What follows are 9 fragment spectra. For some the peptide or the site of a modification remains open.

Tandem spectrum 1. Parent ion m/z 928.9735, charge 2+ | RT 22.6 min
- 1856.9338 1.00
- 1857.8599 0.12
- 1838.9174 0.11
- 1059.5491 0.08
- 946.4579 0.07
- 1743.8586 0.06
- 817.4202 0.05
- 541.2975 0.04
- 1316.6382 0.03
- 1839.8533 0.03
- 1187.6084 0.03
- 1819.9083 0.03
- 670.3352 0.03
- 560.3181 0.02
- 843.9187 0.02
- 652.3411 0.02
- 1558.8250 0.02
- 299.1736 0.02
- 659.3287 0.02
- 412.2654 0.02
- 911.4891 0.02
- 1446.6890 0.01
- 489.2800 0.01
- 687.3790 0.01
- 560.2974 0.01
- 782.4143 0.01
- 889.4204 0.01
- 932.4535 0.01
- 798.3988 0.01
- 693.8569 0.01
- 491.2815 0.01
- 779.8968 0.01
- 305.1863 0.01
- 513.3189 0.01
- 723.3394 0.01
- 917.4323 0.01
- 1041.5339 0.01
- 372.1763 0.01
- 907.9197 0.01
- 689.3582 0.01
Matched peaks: 1856.9338 = precursor+, 1059.5491 = y_8+, 946.4579 = y_7+, 1743.8586 = y_14+, 817.4202 = y_6+, 541.2975 = b_5+, 1316.6382 = y_10+, 1187.6084 = y_9+, 670.3352 = b_6+, 560.3181 = y_4+, 843.9187 = y_13++, 652.3411 = b_6-H2O+, 299.1736 = b_3+, 911.4891 = b_8+, 489.2800 = y_3+, 798.3988 = b_7+, 779.8968 = y_12++, 723.3394 = y_11++, 1041.5339 = y_8-H2O+, 372.1763 = int. LEE, 689.3582 = y_5+
ID: IGQLEEQLEQEAK(cam)ER
Reliability: tentative, 45%
Lower-ranked matches: IGQLEEQLEQEAKE(cam)R (doubtful, 25%)

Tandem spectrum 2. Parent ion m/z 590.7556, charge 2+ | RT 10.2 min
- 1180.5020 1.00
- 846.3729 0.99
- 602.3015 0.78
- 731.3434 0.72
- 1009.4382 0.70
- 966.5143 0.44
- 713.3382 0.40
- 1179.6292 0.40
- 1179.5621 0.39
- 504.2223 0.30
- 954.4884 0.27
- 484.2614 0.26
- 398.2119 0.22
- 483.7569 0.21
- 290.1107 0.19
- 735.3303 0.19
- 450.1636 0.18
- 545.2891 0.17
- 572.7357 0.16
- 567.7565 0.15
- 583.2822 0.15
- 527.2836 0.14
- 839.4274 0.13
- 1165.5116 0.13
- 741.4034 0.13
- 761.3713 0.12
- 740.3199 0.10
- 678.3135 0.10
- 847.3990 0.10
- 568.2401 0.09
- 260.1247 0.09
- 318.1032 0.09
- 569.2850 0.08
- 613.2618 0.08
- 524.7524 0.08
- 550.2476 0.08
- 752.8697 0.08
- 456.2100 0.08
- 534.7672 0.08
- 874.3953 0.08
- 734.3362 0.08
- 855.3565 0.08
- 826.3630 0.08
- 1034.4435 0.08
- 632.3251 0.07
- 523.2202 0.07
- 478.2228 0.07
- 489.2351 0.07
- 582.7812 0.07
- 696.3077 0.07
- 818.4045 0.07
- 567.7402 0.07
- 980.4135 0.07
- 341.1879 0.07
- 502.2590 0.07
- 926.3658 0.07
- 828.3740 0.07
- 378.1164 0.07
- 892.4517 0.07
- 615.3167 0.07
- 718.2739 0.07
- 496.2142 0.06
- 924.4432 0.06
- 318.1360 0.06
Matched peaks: 1180.5020 = precursor+, 846.3729 = y_7+, 602.3015 = y_5+, 731.3434 = y_6+, 1009.4382 = y_8+, 713.3382 = y_6-H2O+, 398.2119 = y_3+, 450.1636 = b_4+, 545.2891 = y_4+, 318.1032 = b_3-NH3+, 341.1879 = y_2+, 828.3740 = y_7-H2O+, 496.2142 = y_8-H2O++
ID: GNYDEGFGH(cam)K
Reliability: leaning, 70%

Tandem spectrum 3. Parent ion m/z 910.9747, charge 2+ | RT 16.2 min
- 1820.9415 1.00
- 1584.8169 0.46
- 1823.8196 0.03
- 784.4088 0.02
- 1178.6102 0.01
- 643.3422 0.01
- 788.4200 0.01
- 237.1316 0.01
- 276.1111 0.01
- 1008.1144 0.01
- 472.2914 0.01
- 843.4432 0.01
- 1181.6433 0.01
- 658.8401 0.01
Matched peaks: 1820.9415 = precursor+, 1584.8169 = y_15+, 784.4088 = y_15-NH3++, 1178.6102 = y_11+, 643.3422 = b_6+, 788.4200 = y_7+, 237.1316 = b_2+, 472.2914 = y_4+
ID: HVPTAHSGFVSTQISPR
Reliability: fairly confident, 90%

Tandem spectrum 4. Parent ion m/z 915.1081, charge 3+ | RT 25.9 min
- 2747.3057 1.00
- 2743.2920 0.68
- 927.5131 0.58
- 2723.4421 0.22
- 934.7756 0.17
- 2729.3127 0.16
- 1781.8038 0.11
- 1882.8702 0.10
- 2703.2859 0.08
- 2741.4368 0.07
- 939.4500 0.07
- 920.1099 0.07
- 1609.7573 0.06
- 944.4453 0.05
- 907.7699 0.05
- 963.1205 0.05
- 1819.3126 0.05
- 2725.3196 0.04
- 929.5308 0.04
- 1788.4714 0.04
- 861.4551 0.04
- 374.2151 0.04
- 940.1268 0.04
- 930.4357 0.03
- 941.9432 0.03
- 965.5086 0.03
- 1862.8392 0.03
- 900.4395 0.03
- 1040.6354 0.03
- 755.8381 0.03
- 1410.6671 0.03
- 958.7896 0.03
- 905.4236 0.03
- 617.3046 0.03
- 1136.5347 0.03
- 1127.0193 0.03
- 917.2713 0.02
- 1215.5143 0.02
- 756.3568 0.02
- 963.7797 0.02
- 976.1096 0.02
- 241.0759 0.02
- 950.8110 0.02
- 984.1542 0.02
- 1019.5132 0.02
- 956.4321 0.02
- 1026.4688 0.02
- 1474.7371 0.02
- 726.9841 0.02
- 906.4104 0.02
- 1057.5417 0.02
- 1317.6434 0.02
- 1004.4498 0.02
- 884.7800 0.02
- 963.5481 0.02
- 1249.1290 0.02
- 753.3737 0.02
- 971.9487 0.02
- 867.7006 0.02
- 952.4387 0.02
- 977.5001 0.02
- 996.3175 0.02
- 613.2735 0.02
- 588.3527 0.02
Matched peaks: 2743.2920 = precursor+, 1781.8038 = b_17+, 1882.8702 = b_18+, 1609.7573 = b_15+, 861.4551 = y_8+, 374.2151 = y_4+, 930.4357 = y_18-NH3++, 755.8381 = b_14++, 617.3046 = y_12++, 1019.5132 = y_10+, 1026.4688 = b_19-NH3++, 588.3527 = y_6+
ID: SRPQPDGEASQVEEVDGTWSLTGAAR
Reliability: tentative, 40%

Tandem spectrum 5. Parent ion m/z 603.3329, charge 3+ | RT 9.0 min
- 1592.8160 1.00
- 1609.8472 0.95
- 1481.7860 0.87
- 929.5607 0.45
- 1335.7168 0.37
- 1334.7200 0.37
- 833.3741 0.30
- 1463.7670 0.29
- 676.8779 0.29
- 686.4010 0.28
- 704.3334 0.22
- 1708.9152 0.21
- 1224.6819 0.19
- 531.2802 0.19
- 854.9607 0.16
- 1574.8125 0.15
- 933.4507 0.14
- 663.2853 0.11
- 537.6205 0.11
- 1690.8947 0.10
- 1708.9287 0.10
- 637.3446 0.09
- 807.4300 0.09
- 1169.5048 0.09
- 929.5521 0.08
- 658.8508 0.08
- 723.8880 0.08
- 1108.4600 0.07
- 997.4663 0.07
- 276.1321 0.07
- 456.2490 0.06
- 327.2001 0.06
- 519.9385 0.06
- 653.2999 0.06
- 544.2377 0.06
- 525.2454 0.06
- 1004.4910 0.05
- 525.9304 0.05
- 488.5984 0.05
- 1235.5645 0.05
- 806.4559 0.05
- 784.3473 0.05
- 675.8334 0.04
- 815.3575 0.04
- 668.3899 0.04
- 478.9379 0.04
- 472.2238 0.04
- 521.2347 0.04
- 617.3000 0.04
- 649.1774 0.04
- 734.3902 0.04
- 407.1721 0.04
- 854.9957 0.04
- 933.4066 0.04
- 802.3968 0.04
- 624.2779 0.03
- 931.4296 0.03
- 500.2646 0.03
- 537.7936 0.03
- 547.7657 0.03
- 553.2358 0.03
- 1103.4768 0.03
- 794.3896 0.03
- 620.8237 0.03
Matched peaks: 1592.8160 = y_13-NH3+, 1609.8472 = y_13+, 1481.7860 = y_12+, 929.5607 = y_7+, 1335.7168 = y_11-NH3+, 1334.7200 = y_11-H2O+, 1463.7670 = y_12-H2O+, 676.8779 = y_11++, 686.4010 = int. PKFQK(cam), 1708.9152 = y_14+, 1224.6819 = y_10+, 854.9607 = y_14++, 1690.8947 = y_14-H2O+, 276.1321 = int. FQ, 456.2490 = b_4+, 327.2001 = b_3+
ID: VVQEQGTHPKFQK(cam)PK
Reliability: doubtful, 25%
Lower-ranked matches: VVQEQGTHPK(cam)FQKPK (doubtful, 10%)

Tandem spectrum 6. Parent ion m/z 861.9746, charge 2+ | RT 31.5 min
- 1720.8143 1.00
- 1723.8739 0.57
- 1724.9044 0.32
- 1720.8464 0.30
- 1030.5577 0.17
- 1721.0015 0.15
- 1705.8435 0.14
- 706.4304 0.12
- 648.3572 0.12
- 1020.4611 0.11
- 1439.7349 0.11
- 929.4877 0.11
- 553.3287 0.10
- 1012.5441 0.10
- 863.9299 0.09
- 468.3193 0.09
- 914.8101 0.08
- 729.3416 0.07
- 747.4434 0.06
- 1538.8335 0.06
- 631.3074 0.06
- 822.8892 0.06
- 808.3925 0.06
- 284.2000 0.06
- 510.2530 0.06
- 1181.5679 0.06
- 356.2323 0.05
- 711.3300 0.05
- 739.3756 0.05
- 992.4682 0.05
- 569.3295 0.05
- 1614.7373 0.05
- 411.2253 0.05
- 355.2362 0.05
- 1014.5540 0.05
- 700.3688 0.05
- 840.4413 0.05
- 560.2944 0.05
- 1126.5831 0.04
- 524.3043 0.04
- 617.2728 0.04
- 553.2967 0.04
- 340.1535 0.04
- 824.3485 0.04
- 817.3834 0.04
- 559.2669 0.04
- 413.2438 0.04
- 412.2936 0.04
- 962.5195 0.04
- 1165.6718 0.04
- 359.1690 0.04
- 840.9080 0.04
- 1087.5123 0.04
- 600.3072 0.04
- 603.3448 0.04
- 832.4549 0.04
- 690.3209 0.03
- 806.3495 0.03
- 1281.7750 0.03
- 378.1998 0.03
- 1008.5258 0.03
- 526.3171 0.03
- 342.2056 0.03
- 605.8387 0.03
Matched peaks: 1030.5577 = y_10+, 648.3572 = y_6+, 1439.7349 = y_14+, 1012.5441 = y_10-H2O+, 468.3193 = b_5+, 747.4434 = y_7+, 1538.8335 = y_15+, 284.2000 = b_3+, 355.2362 = b_4+, 1126.5831 = y_11-H2O+
ID: AIVAIE(-h2o)NPADVSVISSR
Reliability: doubtful, 20%
Lower-ranked matches: AIVAIENPAD(-h2o)VSVISSR (doubtful, 10%)

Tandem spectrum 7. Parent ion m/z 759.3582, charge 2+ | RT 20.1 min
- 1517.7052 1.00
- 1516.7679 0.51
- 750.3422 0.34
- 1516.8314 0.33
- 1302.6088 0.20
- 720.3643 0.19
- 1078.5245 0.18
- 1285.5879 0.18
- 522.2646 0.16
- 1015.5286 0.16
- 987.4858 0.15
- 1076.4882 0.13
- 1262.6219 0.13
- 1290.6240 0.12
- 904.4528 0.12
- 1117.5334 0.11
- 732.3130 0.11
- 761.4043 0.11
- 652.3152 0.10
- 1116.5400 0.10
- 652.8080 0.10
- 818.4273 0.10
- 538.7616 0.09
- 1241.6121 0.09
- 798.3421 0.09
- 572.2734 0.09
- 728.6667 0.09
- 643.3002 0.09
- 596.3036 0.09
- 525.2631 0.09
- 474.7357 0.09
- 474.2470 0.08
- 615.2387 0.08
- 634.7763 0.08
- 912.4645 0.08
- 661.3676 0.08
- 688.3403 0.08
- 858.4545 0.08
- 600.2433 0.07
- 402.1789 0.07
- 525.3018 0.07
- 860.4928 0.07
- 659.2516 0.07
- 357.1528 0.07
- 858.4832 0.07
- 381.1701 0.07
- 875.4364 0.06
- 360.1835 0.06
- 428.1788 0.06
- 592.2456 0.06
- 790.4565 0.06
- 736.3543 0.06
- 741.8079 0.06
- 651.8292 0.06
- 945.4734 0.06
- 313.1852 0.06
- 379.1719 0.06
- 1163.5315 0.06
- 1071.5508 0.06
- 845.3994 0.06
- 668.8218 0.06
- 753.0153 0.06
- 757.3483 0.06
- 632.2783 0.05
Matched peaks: 1517.7052 = precursor+, 750.3422 = precursor-H2O++, 1302.6088 = y_11+, 720.3643 = y_6+, 1285.5879 = y_11-NH3+, 522.2646 = y_4+, 987.4858 = y_9+, 1076.4882 = b_10-NH3+, 904.4528 = y_8+, 1116.5400 = y_10+, 798.3421 = b_7+, 643.3002 = y_11-NH3++, 402.1789 = b_3+
ID: SQWET(-h2o)PSPTPSYR
Reliability: leaning, 70%
Lower-ranked matches: SQWETPS(-h2o)PTPSYR (doubtful, 15%)

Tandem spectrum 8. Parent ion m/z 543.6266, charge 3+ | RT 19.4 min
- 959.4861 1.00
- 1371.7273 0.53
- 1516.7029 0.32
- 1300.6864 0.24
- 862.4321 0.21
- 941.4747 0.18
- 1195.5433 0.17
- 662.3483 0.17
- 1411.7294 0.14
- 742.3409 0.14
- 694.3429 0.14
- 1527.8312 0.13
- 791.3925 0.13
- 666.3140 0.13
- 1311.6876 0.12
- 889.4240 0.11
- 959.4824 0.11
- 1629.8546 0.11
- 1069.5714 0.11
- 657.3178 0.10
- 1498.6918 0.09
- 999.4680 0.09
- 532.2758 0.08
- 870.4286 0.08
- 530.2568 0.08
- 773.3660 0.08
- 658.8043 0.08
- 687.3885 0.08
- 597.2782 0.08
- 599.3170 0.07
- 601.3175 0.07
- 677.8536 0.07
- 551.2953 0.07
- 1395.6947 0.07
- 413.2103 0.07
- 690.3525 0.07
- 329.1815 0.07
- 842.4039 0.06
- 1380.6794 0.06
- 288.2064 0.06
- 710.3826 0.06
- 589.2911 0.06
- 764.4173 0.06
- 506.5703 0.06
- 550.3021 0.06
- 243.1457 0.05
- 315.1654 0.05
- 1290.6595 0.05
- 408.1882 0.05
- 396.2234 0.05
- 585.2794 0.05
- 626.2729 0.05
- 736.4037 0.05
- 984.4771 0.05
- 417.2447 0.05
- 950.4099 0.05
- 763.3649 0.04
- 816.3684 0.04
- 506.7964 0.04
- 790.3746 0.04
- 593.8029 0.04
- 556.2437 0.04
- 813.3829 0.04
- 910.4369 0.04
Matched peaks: 1371.7273 = y_13+, 1300.6864 = y_12+, 862.4321 = y_8+, 941.4747 = y_9-H2O+, 662.3483 = y_6+, 1411.7294 = b_14+, 1527.8312 = y_15+, 791.3925 = y_7+, 959.4824 = y_9+, 1069.5714 = y_10-H2O+, 599.3170 = b_12-H2O++, 601.3175 = y_11++, 677.8536 = y_13-NH3++, 329.1815 = b_4+, 764.4173 = y_15++, 315.1654 = y_3+, 396.2234 = y_4-H2O+
ID: TGVAVNKPAEFTVD(-h2o)AK
Reliability: tentative, 45%
Lower-ranked matches: TGVAVNKPAEFT(-h2o)VDAK (tentative, 40%)

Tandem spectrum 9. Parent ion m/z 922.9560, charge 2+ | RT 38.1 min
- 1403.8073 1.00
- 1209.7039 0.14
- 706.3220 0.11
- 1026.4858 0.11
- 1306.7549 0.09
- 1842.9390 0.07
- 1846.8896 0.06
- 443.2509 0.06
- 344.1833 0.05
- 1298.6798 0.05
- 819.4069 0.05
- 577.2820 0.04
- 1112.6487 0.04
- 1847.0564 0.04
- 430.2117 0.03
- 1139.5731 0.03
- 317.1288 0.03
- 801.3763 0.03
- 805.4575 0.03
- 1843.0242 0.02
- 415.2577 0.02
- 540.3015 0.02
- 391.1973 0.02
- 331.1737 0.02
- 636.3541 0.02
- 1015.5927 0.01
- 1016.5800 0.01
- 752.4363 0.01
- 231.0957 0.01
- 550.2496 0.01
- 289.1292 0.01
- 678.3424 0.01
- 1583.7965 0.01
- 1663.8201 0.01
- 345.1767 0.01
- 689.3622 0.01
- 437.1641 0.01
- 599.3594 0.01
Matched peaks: 706.3220 = b_5+, 1026.4858 = y_10+, 819.4069 = b_6+, 577.2820 = b_4+, 430.2117 = b_3+, 1139.5731 = y_11+, 317.1288 = b_2+, 801.3763 = y_7+
ID: (cam)-C(cam)VIFEIPGAPDDEAVR
Reliability: tentative, 40%

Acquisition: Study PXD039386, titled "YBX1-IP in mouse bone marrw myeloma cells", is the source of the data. The biological source of the sample is Mus musculus. Experimental condition: material: bone marrow myeloma cells; treatment: immunoprecipitation with anti-YBX1 antibody; extract: YBX1 immunoprecipitate, in-gel trypsin digest. Proteins were digested with trypsin. Spectra were acquired by CID fragmentation; the instrument was Q Exactive HF.